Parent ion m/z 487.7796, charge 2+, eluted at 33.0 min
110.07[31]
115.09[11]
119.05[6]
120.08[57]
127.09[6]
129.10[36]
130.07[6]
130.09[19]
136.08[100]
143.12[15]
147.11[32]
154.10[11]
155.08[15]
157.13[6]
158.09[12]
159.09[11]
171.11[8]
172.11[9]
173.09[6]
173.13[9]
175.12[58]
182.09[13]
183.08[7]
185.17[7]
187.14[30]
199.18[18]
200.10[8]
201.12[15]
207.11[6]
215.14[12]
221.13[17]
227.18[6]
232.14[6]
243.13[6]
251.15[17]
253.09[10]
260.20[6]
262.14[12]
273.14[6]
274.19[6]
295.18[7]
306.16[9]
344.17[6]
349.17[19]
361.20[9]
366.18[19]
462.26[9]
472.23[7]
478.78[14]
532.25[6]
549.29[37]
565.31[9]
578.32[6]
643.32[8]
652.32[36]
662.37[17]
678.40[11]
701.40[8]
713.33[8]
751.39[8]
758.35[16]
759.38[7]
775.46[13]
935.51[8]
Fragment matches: 147.11 -> y1; 262.14 -> y2; 349.17 -> y3; 462.26 -> y4; 549.29 -> y5; 662.37 -> y6; 775.46 -> y7; 200.10 -> b2; 129.10 -> y1-H2O; 130.09 -> y1-NH3; 182.09 -> b2-H2O; 183.08 -> b2-NH3; 295.18 -> b3-H2O; 172.11 -> a2; 478.78 -> precursor-H2O²⁺
Candidate: QALISLSDK [99%]
Monoisotopic mass: 973.5444 Da
Explained intensity: 26%
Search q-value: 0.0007
Neutral mass: 973.545 Da

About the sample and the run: Enzyme: trypsin. Dissociation method: HCD.